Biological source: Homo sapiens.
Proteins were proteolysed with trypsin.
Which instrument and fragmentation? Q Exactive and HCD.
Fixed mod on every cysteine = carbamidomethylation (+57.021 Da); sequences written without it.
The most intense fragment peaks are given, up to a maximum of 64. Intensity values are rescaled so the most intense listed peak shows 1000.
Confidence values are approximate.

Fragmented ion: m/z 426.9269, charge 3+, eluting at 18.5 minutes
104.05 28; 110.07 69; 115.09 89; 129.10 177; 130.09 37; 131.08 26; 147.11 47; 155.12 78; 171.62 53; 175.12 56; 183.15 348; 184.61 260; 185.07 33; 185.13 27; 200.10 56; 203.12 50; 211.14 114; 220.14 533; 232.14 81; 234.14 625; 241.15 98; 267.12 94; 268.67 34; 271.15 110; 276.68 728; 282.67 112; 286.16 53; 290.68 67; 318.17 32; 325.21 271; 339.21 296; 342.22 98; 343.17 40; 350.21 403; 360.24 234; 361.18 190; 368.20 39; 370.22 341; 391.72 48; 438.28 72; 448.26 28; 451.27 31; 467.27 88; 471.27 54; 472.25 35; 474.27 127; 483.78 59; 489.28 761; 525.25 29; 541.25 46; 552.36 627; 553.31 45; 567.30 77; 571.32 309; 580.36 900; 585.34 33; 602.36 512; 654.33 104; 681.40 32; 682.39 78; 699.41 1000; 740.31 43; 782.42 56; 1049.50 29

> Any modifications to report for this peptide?
No reportable modification.

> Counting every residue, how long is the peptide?
12 residues in total.

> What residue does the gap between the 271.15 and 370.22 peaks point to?
Between the peaks lies a gap of 99.07, matching valine (V), for which the residue mass is 99.07.

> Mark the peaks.
y1 at 147.11, y3 at 360.24, y4 at 489.28, y5 at 602.36, y6 at 699.41, y6^2 at 350.21, b3 at 271.15, b4 at 370.22, b5 at 467.27, b5^2 at 234.14, b6 at 580.36, b6^2 at 290.68, b7^2 at 339.21, y1-18 at 129.10, y1-17 at 130.09, y3-18 at 342.22, y4-18 at 471.27, y4-17 at 472.25, y5-17 at 585.34, y6-18 at 681.40, y6-17 at 682.39, b9-18^2 at 451.27, a6 at 552.36, int. PL-28 at 183.15, int. PL at 211.14, int. EGR at 343.17, int. PIEGR at 553.31

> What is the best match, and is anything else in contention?
GGRVPLPIEGRK [99%]